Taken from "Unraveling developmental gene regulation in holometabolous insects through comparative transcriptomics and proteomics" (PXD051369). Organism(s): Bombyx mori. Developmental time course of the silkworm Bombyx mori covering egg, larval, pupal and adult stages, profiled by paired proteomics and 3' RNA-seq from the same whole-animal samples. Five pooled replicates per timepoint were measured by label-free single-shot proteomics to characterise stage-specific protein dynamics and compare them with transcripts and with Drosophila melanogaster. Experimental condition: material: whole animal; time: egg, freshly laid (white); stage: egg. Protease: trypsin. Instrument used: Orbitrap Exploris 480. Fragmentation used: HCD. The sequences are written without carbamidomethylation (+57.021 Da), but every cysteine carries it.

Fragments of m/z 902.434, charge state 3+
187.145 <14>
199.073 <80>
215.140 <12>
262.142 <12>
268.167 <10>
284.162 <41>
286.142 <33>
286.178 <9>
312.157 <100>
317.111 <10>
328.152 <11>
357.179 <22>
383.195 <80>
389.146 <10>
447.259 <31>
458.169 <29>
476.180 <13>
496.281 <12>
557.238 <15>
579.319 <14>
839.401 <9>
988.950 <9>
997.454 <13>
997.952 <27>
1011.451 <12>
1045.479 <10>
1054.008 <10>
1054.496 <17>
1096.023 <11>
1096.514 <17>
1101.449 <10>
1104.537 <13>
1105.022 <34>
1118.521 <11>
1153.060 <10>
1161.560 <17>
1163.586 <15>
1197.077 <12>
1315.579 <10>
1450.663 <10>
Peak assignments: none made
Candidate peptides: not identified
Precursor neutral mass: 2704.280 Da